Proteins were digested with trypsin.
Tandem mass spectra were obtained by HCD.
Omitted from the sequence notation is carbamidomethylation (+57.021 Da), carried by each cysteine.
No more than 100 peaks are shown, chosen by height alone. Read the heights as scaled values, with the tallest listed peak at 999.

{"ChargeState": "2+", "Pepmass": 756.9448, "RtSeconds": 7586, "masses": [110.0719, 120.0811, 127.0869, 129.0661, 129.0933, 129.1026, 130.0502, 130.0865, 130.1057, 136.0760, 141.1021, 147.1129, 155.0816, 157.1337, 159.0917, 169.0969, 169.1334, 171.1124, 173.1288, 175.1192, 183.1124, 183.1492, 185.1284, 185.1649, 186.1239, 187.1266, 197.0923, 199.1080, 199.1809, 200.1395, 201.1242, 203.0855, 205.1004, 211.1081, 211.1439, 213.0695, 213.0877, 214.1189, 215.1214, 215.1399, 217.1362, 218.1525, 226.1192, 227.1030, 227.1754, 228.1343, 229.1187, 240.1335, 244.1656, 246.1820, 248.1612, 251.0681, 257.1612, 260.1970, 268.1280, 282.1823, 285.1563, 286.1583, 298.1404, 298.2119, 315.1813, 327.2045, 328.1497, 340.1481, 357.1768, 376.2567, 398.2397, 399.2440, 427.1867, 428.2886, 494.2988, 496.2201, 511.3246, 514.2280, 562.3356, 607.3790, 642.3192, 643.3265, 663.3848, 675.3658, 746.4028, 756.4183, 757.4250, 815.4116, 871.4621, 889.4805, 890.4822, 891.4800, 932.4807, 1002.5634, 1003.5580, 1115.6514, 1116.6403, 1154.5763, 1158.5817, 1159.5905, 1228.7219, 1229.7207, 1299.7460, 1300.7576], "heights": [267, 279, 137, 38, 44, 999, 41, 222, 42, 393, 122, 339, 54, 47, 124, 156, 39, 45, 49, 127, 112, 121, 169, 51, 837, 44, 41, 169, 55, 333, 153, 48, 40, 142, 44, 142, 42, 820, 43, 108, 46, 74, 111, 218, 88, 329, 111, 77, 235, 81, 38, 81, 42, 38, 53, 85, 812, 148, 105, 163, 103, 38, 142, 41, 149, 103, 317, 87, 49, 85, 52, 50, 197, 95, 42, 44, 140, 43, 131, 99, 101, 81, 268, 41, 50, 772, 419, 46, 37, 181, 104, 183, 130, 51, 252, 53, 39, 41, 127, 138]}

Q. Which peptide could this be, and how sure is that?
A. NVAILIPETWKTK
Confidence: 0.99

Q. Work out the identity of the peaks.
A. 147.1129 is y1; 248.1612 is y2; 376.2567 is y3; 562.3356 is y4; 663.3848 is y5; 889.4805 is y7; 1002.5634 is y8; 1115.6514 is y9; 1228.7219 is y10; 214.1189 is b2; 285.1563 is b3; 398.2397 is b4; 511.3246 is b5; 129.1026 is y1-H2O; 130.0865 is y1-NH3; 871.4621 is y7-H2O; 197.0923 is b2-NH3; 268.1280 is b3-NH3; 494.2988 is b5-NH3; 607.3790 is b6-NH3; 186.1239 is a2; 257.1612 is a3; 298.2119 is internal AIL; 328.1497 is internal PET; 514.2280 is internal PETW; 159.0917 is W immonium; 130.1057 is y1-H2O iso1; 187.1266 is a2 iso1; 215.1214 is b2 iso1; 286.1583 is b3 iso1; 399.2440 is b4 iso1; 890.4822 is y7 iso1; 891.4800 is y7 iso2; 1003.5580 is y8 iso1; 1229.7207 is y10 iso1